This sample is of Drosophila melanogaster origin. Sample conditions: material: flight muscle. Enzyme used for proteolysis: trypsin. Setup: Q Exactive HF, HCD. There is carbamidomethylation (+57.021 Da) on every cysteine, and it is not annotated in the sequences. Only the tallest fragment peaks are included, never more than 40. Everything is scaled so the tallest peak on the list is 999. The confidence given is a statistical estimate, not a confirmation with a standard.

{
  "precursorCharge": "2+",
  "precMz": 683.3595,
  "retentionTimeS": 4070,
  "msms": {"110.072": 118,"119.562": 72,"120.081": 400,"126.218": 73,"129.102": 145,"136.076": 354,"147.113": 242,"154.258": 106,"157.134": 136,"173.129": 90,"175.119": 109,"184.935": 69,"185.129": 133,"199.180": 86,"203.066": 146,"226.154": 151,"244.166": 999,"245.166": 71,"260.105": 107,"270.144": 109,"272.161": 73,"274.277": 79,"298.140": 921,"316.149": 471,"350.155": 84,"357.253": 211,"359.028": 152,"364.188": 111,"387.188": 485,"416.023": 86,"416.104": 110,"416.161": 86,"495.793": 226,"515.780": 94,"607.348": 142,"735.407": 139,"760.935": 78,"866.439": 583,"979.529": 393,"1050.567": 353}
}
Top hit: DSLALMQSYLPK
Confidence: 99%
PTMs: none | Elemental formula: C61H100N14O19S | Mass error: +2.5 ppm | Cleavages seen: 9 of 11 | From protein: 26S proteasome non-ATPase regulatory subunit 1 (Rpn2, Q9V3P6) | Residues: 433-444 | Precursor neutral mass: 1364.704 Da
Fragment assignments: 147.113 y1, 244.166 y2, 357.253 y3, 607.348 y5, 735.407 y6, 866.439 y7, 979.529 y8, 1050.567 y9, 203.066 b2, 316.149 b3, 387.188 b4, 129.102 y1-H2O, 226.154 y2-H2O, 298.140 b3-H2O, 157.134 int LA-CO, 185.129 int LA, 260.105 int MQ, 272.161 int SLA, 364.188 int SYL, 136.076 imm(Y)